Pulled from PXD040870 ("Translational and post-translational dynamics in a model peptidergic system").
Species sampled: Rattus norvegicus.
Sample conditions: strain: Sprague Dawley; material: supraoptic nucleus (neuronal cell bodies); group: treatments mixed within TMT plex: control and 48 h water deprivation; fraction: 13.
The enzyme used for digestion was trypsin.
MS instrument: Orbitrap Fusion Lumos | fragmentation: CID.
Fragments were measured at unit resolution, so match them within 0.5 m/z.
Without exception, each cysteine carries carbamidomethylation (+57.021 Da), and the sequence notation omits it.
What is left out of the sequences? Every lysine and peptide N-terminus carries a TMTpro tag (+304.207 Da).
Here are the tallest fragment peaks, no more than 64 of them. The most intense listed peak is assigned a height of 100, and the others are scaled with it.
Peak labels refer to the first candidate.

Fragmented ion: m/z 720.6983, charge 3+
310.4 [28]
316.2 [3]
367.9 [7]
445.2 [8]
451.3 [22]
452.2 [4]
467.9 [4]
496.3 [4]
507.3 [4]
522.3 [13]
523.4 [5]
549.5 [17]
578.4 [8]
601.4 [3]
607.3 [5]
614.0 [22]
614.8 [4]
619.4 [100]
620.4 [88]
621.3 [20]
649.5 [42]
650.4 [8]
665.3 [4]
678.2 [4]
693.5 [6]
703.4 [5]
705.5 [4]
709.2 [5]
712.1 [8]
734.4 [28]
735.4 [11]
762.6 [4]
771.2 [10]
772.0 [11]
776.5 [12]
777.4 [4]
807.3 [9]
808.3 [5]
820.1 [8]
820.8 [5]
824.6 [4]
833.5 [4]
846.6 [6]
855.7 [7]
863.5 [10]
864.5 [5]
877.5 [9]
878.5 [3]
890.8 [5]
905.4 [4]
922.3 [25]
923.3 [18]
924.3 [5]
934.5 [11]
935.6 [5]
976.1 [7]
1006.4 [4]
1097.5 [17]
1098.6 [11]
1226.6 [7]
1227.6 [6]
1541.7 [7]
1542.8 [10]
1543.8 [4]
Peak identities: 451.3 y1 +K, 522.3 y2 +A, 619.4 y3 +P, 310.4 y3++, 734.4 y4 +D, 367.9 y4++, 863.5 y5 +E, 934.5 y6 +A, 507.3 b2 +SD, 877.5 b5 +LPC, 1097.5 b7 +GY, 549.5 b7++, 649.5 b9++ +EA, 1541.7 b11 +ED, 820.1 b12++ +P, 601.4 y3-H2O, 614.0 y8++ or b8++, 771.2 y11++ or b11++, 452.2 y1 M+1, 735.4 y4 M+1, 864.5 y5 M+1, 878.5 b5 M+1, 935.6 y6 M+1, 1098.6 b7 M+1
Candidate: SDLPCGYEAEDPAK
Est. probability: 99%
Modifications: only the fixed ones
Precursor error: +1.3 ppm
Matched intensity: 53%
Cleavages seen: 9 of 13
Protein's organism: Rattus norvegicus
Measured neutral mass: 2159.073 Da
Order not fixed by the main ion series: S1-D2, L3-C5, G6-Y7